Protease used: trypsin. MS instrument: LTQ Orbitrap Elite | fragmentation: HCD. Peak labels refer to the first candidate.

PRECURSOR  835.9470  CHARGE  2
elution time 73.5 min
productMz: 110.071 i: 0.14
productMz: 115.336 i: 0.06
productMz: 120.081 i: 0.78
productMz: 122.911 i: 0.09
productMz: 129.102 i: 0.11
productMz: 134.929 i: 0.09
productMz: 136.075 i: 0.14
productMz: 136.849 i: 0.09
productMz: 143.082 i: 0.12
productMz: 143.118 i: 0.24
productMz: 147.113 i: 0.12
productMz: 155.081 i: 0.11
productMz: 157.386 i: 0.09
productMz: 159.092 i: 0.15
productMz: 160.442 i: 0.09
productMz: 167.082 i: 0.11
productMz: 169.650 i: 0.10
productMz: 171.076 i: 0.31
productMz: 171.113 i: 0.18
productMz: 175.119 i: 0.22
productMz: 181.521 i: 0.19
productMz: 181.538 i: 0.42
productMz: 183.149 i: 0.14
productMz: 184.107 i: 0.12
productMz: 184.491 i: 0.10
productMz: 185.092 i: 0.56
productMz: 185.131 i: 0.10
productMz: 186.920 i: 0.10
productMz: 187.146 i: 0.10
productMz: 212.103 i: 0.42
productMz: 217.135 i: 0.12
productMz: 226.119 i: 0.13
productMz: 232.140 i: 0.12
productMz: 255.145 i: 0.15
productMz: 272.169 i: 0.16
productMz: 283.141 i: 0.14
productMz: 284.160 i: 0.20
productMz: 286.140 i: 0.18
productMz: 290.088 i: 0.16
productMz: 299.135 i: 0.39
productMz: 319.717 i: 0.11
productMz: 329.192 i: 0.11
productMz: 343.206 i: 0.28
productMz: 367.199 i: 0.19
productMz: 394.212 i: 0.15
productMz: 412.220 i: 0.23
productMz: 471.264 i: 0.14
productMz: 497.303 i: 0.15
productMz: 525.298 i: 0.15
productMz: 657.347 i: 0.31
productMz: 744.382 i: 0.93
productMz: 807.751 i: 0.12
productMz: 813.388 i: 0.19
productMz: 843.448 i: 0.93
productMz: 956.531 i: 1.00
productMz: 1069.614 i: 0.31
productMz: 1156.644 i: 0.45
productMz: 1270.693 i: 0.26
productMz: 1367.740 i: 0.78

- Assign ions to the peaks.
  immonium W: 159.092
y1: 175.119
int. PN-CO: 184.107
b2-H2O: 185.092
int. PN: 212.103
y2-NH3: 255.145
y2: 272.169
b3-H2O: 286.140
int. PNS: 299.135
y3: 343.206
int. PNSL: 412.220
y4: 471.264
y5: 657.347
y6: 744.382
y7: 843.448
y8: 956.531
y9: 1069.614
y10: 1156.644
y11: 1270.693
y12: 1367.740

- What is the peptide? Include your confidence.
  #1 TTTPNSLLVSWQAPR (almost certain)

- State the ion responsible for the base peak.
  The signal at m/z 956.531 corresponds to y8, namely the last 8 residues (LVSWQAPR), charge 1+.